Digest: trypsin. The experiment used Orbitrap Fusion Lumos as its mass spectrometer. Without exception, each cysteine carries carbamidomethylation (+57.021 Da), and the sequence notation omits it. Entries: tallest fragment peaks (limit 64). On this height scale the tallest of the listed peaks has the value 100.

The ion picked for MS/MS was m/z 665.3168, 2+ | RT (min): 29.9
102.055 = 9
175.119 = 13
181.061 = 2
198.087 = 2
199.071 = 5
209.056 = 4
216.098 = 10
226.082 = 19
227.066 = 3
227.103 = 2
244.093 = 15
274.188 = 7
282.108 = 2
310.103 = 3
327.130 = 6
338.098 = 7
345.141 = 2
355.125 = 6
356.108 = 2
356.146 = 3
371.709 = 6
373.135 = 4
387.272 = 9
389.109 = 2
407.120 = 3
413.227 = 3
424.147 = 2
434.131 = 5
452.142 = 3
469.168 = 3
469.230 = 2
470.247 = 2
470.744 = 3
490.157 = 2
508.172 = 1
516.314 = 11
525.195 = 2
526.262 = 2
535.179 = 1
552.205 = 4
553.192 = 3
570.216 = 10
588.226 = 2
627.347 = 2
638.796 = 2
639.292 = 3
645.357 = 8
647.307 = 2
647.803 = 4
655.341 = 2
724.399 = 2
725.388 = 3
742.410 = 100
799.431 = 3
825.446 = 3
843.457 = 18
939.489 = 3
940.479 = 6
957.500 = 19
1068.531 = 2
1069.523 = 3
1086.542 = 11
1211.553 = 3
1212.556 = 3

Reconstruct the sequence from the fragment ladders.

The neutral mass of the precursor (m/z 665.3168, 2+) is 1328.619 Da.

y series from the C-terminal end, starting value H2O + H+ (19.018):
y1 175.119: +156.101 = R
y2 274.188: +99.069 = V
y3 387.272: +113.084 = L/I
y4 516.314: +129.042 = E
y5 645.357: +129.043 = E
y6 742.410: +97.053 = P
y7 843.457: +101.047 = T
y8 957.500: +114.043 = N
y9 1086.542: +129.042 = E
Subtracting the last y ion from MH+: 243.08 = possibly D + Q, or E + N, or G + W (order not shown)

Start at 1.007 (a proton) and follow the b series from the N-terminus:
b2 244.093: +243.086 = possibly D + Q, or E + N, or G + W (order not shown)
b3 373.135: +129.042 = E
b5 588.226: +215.091 = possibly N + T, or Q + S (order not shown)

So far the sequence reads {243.086}ENTPEELVR, with masses in place of the unread parts. Mass does not tell L from I, so L stands for either.

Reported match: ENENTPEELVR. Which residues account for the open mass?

EN accounts for the 243.086 gap (calc. 243.086).
Its calculated mass is 1328.621 Da, and the precursor gives 1328.619.

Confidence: very high
Fragment annotation: a1 (102.06); y1 (175.12); a2 (216.10); b2-H2O (226.08); b2-NH3 (227.07); int(PE) (227.10); b2 (244.09); y2 (274.19); a3 (345.14); b3-H2O (355.13); b3-NH3 (356.11); int(PEE) (356.15); y6++ (371.71); b3 (373.14); y3 (387.27); y7-H2O++ (413.23); b4-H2O (469.17); int(PEEL) (469.23); y8-H2O++ (470.25); y8-NH3++ (470.74); y4 (516.31); b5-H2O (570.22); b5 (588.23); y5-H2O (627.35); y5 (645.36); y6-H2O (724.40); y6-NH3 (725.39); y6 (742.41); y7-H2O (825.45); y7 (843.46); y8-H2O (939.49); y8-NH3 (940.48); y8 (957.50); y9-H2O (1068.53); y9-NH3 (1069.52); y9 (1086.54)